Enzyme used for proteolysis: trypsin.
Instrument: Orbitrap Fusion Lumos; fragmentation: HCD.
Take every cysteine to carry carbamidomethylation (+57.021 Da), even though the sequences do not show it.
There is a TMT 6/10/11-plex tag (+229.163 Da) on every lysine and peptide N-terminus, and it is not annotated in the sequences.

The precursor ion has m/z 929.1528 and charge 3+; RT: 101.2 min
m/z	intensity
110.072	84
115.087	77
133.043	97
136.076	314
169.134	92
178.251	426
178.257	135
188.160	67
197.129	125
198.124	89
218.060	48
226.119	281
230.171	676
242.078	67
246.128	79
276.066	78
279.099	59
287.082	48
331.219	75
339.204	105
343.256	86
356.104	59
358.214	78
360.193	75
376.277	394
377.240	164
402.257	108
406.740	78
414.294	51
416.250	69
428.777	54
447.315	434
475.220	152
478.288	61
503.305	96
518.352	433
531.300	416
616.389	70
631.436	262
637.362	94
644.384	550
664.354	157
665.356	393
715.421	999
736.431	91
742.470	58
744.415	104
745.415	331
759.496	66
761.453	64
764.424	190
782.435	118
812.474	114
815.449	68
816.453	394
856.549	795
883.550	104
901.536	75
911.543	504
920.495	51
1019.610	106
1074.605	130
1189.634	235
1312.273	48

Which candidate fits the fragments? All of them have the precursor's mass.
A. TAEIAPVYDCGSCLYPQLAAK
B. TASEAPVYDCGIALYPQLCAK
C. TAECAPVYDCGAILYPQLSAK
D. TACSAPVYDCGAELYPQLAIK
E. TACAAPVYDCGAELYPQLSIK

Candidate A: TAEIAPVYDCGSCLYPQLAAK.

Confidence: 99%
Annotated peaks:
* 133.043 = imm C(cam)
* 136.076 = imm Y
* 169.134 = internal PV-CO
* 197.129 = internal PV
* 198.124 = internal PQ-CO
* 218.060 = internal CG
* 226.119 = internal PQ
* 230.171 = cleaved tag
* 276.066 = internal DC
* 279.099 = internal YD
* 331.219 = b1
* 339.204 = internal PQL
* 360.193 = internal PVY
* 376.277 = y1
* 402.257 = b2
* 428.777 = y6^2+
* 447.315 = y2
* 475.220 = internal PVYD
* 503.305 = a3
* 518.352 = y3
* 531.300 = b3
* 616.389 = a4
* 631.436 = y4
* 644.384 = b4
* 715.421 = b5
* 742.470 = y5-NH3
* 759.496 = y5
* 812.474 = b6
* 856.549 = y6
* 883.550 = a7
* 911.543 = b7
* 1019.610 = y7
* 1074.605 = b8
* 1189.634 = b9